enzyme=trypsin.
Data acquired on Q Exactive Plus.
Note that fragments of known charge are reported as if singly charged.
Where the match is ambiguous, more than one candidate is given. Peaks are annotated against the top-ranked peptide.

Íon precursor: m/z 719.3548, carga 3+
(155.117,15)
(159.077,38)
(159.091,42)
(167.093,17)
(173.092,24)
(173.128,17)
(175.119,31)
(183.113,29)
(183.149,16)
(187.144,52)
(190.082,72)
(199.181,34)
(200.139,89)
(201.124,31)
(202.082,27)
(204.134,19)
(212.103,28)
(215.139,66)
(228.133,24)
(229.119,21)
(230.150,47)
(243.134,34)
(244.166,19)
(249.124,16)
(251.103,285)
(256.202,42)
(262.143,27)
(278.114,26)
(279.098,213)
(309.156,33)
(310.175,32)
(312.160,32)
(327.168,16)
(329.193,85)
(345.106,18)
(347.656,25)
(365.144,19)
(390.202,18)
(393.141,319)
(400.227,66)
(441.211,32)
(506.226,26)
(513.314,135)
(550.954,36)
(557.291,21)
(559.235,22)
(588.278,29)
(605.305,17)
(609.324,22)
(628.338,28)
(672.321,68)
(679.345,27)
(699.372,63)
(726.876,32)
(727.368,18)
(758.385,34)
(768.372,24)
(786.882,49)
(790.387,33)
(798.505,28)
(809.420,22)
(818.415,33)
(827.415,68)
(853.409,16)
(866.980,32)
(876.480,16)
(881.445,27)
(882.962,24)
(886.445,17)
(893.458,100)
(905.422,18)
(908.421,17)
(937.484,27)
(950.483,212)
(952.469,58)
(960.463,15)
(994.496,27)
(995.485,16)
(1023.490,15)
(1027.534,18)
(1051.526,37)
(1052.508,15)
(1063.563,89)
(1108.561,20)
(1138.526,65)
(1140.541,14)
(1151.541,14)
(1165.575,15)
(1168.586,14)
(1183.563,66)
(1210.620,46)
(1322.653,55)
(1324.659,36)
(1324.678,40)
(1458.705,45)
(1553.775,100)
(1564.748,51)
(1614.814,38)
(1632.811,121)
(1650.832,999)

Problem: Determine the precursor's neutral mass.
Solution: 2155.043 Da, found by subtracting 1.00728 from the m/z and multiplying the difference by 3.

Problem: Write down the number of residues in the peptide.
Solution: The peptide has 19 residues.

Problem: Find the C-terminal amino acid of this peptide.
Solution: Arginine (R).

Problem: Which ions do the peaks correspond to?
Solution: 175.119 [y1], 329.193 [y3], 400.227 [y4], 513.314 [y5], 628.338 [y6], 699.372 [y7], 893.458 [y8], 950.483 [y9], 1063.563 [y10], 1210.620 [y11], 1324.678 [y12], 726.876 [y13²⁺], 1553.775 [y14], 1650.832 [y15], 279.098 [b2], 393.141 [b3], 506.226 [b4], 1632.811 [y15-H2O], 905.422 [b16-H2O²⁺], 251.103 [a2], 365.144 [a3], 200.139 [internal-NI-CO], 201.124 [internal-DI-CO], 228.133 [internal-NI], 229.119 [internal-DI], 278.114 [internal-YN], 309.156 [internal-PTQ-H2O], 327.168 [internal-PTQ], 441.211 [internal-PTQN], 588.278 [internal-PTQNF]

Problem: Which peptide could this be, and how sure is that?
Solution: DYNIPTQNFLGH(cam)ADIAPGR
Match confidence: good, 90%

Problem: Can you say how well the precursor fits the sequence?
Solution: The m/z should be 719.3555 in theory, so the error is -1.0 ppm.

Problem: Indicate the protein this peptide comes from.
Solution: N-acetylmuramoyl-L-alanine amidase (SAMN05444388_102522, A0A1M5JGJ9), residues 197 to 215; it is shared, with other genes numbering 1.

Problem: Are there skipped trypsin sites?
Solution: No, none.

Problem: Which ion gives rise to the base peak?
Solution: The ion y15 gives the peak at m/z 1650.832; it corresponds to the last 15 residues (PTQNFLGHADIAPGR), charge 1+.